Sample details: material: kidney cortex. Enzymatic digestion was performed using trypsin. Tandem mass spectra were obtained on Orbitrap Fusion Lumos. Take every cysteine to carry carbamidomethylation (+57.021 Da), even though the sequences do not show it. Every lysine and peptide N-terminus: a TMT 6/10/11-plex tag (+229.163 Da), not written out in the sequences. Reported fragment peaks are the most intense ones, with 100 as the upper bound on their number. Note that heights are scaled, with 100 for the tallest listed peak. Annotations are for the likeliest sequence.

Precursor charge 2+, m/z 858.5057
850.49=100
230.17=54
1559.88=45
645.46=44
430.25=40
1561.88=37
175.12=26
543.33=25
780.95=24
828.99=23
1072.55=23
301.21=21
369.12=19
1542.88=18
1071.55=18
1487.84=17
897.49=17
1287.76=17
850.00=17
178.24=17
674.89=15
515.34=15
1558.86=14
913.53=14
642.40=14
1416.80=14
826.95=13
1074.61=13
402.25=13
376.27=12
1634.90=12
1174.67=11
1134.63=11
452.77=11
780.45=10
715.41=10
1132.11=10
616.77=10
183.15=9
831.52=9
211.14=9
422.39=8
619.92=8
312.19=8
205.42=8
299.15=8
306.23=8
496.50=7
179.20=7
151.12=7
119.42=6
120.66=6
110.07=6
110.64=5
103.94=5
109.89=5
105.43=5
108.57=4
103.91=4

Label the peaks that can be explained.
175.12 [y1] | 645.46 [y3] | 831.52 [y5] | 1074.61 [y7] | 301.21 [b1] | 430.25 [b2] | 543.33 [b3] | 642.40 [b4] | 1071.55 [b8] | 402.25 [a2] | 515.34 [a3] | 230.17 [tag ion] | 1072.55 [b8 isotope]

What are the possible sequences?
1. AELVNEADKLR: confident

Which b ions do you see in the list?
b1, b2, b3, b4 and b8.

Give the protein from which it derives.
Aminopeptidase N (ANPEP, P79171), residues 820 to 830.

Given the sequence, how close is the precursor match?
The computed m/z is 858.5064; the error is therefore -0.9 ppm.